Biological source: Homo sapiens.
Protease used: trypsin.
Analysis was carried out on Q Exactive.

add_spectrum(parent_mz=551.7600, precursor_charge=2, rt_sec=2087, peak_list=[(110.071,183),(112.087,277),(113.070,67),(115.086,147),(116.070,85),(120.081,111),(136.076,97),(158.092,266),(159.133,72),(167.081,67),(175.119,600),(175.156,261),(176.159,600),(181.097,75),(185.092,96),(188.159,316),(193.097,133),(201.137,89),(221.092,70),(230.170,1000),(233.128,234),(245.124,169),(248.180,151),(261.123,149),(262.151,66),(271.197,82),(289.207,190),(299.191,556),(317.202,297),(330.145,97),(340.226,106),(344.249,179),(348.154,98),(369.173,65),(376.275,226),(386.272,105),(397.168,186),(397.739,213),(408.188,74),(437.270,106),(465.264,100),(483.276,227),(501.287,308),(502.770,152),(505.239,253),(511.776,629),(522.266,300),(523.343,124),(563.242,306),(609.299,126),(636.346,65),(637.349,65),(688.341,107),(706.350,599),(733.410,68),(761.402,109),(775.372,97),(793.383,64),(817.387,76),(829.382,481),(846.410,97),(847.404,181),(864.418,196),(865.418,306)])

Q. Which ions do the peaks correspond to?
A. [(175.119, "y1 +R"), (262.151, "y2 +S"), (522.266, "y4 +PY"), (609.299, "y5 +S"), (706.350, "y6 +P"), (397.168, "b1 +(+229.16)-S(+79.97)"), (158.092, "y1-NH3"), (245.124, "y2-NH3"), (408.188, "y3-NH3"), (505.239, "y4-NH3"), (688.341, "y6-H2O"), (483.276, "b3-H3PO4"), (563.242, "b3-H2O"), (369.173, "a1"), (502.770, "precursor-H3PO4++"), (330.145, "internal-SPY-H2O"), (348.154, "internal-SPY"), (112.087, "imm. R-NH3"), (136.076, "imm. Y"), (230.170, "cleaved tag")]

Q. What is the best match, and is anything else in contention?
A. (+229.16)-S(+79.97)PSPYSR
Match confidence: 0.99
Could also be: nothing close

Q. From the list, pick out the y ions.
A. y1, y2, y4, y5 and y6.